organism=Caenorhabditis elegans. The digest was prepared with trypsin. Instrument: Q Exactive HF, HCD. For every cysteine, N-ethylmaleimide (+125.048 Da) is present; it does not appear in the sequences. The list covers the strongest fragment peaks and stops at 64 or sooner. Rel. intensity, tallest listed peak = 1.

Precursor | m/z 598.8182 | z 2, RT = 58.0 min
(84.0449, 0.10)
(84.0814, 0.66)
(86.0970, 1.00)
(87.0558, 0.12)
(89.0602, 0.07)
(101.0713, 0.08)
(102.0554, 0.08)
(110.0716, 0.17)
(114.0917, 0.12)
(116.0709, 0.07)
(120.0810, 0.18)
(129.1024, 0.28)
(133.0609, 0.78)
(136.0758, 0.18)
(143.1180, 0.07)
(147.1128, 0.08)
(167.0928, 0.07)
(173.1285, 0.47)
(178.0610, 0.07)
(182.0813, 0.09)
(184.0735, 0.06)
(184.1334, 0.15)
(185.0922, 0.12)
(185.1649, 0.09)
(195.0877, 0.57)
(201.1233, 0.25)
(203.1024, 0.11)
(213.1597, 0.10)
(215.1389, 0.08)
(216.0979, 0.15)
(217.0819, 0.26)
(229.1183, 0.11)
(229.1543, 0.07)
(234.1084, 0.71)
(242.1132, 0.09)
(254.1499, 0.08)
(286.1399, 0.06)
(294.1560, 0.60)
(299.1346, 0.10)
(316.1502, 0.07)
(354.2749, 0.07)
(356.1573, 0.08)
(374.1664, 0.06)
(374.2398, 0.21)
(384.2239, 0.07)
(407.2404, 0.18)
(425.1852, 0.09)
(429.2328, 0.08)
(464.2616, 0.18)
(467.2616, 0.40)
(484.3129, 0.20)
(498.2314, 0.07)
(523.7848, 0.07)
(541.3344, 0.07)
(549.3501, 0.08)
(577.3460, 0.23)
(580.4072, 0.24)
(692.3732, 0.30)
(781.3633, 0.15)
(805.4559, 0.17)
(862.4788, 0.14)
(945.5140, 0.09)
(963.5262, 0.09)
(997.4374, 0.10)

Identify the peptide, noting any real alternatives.
GHVIGIDLGTTN, secure

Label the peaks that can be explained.
immonium L/I 86.0970 | y1 133.0609 | y2 234.1084 | b3 294.1560 | b2 195.0877 | b7 692.3732 | y2-NH3 217.0819 | int ID-CO 201.1233 | b6 577.3460 | b5 464.2616 | b4 407.2404 | b8 805.4559 | immonium H 110.0716 | y2-H2O 216.0979 | b9 862.4788 | immonium N 87.0558 | int TT-H2O 185.0922 | int ID 229.1183 | int TT 203.1024 | int VI 213.1597 | int VI-CO 185.1649 | b10-H2O 945.5140 | b10 963.5262 | a6 549.3501 | a2 167.0928 | b11-H2O++ 523.7848 | y4-H2O 374.1664 | int GID 286.1399

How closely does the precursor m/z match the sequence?
The error is +1.8 ppm relative to the theoretical m/z of 598.8171.